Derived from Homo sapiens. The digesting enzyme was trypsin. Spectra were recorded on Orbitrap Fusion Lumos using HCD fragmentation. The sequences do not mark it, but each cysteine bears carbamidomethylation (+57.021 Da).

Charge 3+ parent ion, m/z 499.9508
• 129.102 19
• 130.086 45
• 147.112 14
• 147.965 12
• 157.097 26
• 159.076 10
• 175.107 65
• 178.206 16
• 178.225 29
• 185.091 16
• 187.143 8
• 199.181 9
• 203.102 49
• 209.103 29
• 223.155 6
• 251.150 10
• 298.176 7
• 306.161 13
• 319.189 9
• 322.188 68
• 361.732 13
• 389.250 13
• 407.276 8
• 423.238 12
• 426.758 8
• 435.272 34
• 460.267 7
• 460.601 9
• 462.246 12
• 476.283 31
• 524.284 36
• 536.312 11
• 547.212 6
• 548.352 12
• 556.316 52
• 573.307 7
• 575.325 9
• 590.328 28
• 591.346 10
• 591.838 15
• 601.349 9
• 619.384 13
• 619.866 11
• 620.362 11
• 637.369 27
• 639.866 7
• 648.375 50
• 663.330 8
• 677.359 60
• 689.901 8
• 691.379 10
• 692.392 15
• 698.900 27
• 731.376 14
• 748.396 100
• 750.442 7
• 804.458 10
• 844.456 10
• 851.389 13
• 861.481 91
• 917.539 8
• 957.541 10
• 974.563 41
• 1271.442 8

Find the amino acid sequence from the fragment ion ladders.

The 3+ precursor at m/z 499.9508 corresponds to a neutral mass of 1496.831 Da.

Take water plus a proton (19.018) as the start and read the y series from the C-terminus:
y1 147.112: +128.094 = K
y(n) 389.250: +242.138 = a gap that fits E + L/I, or K + N (order open)
y(n) 476.283: +87.033 = S
y(n) 590.328: +114.045 = N
y(n) 677.359: +87.031 = S
y(n) 748.396: +71.037 = A
y(n) 861.481: +113.085 = L/I
y(n) 974.563: +113.082 = L/I
Interval from the last y ion to the full peptide (MH+): 523.27 = an unresolved gap

Stepping through the b ions from the N-terminus, beginning from a proton (1.007):
b2 203.102: +202.095 = a gap that fits A + M, or T + T (order open)
b(n) 524.284: +321.182 = an unresolved gap
b(n) 637.369: +113.085 = L/I

Sequence with mass gaps: [202.095 Da][321.182 Da]LLASNS[242.138 Da]K. L is written for L/I.

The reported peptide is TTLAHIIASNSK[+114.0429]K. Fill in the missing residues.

Gap 202.095 -> TT (202.095)
Gap 321.182 -> LAH (321.180)
Gap 242.138 -> K[+114.0429] (242.138)
Calculated mass 1496.831 Da; observed 1496.831 Da.

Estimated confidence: confident
Peaks accounted for: 129.102 y1-H2O; 130.086 y1-NH3; 147.112 y1; 159.076 internal AS; 175.107 a2; 185.091 b2-H2O; 203.102 b2; 209.103 internal AH; 223.155 internal HI-CO; 251.150 internal HI; 298.176 b3-H2O; 319.189 b6++; 322.188 internal LAH; 389.250 y2; 423.238 internal TLAH; 435.272 internal LAHI; 476.283 y3; 524.284 b5; 556.316 y9++; 573.307 y4-NH3; 590.328 y4; 591.838 y10++; 637.369 b6; 639.866 y11-NH3++; 648.375 y11++; 677.359 y5; 689.901 y12-H2O++; 698.900 y12++; 731.376 y6-NH3; 748.396 y6; 844.456 y7-NH3; 861.481 y7; 957.541 y8-NH3; 974.563 y8